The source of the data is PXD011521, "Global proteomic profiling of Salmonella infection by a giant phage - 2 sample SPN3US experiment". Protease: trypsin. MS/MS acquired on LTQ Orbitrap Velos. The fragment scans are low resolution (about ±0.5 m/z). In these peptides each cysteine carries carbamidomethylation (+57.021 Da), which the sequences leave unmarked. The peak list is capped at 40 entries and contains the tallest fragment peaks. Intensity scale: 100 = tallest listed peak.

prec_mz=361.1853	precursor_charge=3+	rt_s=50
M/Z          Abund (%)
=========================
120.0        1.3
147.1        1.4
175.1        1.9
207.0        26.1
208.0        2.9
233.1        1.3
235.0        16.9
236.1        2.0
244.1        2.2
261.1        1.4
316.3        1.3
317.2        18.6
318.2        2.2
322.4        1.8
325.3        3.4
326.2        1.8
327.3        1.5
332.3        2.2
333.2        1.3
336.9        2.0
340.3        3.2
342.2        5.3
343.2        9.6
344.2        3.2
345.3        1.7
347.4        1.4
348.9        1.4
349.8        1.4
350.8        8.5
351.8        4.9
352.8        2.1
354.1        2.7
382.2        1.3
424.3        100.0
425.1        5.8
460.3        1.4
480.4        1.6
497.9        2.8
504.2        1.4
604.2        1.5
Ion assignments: 244.1 = y2 +PK | 350.8 = y6++ | 424.3 = y7++ +F | 497.9 = y8++ +F | 332.3 = y8+++ | 235.0 = b2 +SF | 207.0 = a2 | 354.1 = a3
Best hit: SFFGYVHPK, 98%
Elemental formula: C54H72N12O12; Theoretical neutral mass: 1080.5393 Da; Precursor mass error: -4.8 ppm; Intensity explained: 63%; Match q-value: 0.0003; Neutral mass: 1080.534 Da